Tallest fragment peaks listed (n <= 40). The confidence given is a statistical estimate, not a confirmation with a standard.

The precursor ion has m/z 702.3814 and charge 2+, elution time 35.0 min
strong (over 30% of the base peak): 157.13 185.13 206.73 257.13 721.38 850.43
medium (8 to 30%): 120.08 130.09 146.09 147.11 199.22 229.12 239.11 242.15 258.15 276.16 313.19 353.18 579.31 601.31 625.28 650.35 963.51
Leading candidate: ALQQLEAAGFVEK
Posterior probability: 0.99
Mass error: +1.9 ppm
Matched intensity: 74%
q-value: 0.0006
Protein match: Small ribosomal subunit protein eS19 (rps19e, A0A5C0XPG1)
Species: Pyrococcus furiosus
Fragment matches: y1 147.11, y2 276.16, y5 579.31, y6 650.35, y7 721.38, y8 850.43, y9 963.51, b2 185.13, b3 313.19, y1-NH3 130.09, y2-H2O 258.15, y11-H2O²⁺ 601.31, a2 157.13, VE internal 229.12, LQ internal 242.15, QQ internal 257.13, imm F 120.08

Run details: Sample origin: Pyrococcus furiosus. Experimental condition: strain: HisOnly; material: His-tag affinity eluate from cell lysate; genotype: plasmid expressing 6xHis-tag only; treatment: pulldown bait: His-tag only (control); time: 12 hours growth; medium: half-strength SME with yeast extract, peptone, pyruvate; setting: 95 °C, anaerobic. Proteins were cut into peptides with trypsin. These spectra were measured on Q Exactive HF.